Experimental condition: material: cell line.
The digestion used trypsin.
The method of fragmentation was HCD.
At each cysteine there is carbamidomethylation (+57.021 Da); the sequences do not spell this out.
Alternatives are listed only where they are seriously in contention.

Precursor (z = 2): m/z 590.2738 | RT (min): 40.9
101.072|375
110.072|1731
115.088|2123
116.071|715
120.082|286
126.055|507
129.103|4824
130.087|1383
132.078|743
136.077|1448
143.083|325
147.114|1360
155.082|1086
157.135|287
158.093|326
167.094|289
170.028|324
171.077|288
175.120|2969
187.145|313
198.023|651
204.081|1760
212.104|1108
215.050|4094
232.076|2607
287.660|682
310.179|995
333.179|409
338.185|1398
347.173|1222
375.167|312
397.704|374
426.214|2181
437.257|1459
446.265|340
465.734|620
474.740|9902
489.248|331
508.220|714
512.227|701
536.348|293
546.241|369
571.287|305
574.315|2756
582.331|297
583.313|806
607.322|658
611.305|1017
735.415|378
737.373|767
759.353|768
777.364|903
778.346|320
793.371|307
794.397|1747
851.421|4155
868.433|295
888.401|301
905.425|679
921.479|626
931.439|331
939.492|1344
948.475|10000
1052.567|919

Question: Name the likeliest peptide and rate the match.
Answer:
1) ACPGGYHVYR (confidence 99%)

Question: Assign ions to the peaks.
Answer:
110.072	imm. H
136.077	imm. Y
155.082	int(PG)
158.093	y1-17
175.120	y1
204.081	a2
212.104	int(PGG)
232.076	b2
338.185	y2
375.167	int(PGGY)
397.704	y6^2
426.214	y7^2
437.257	y3
474.740	y8^2
512.227	int(PGGYH)
546.241	y9-17^2
574.315	y4
737.373	y5
794.397	y6
851.421	y7
931.439	y8-17
948.475	y8

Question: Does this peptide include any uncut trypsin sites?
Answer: No, none.

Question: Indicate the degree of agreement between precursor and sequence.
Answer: The m/z should be 590.2718 in theory, so the error is +3.3 ppm.

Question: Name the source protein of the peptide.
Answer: Pancreatic secretory granule membrane major glycoprotein GP2 (GP2, P55259), residues 156 to 165.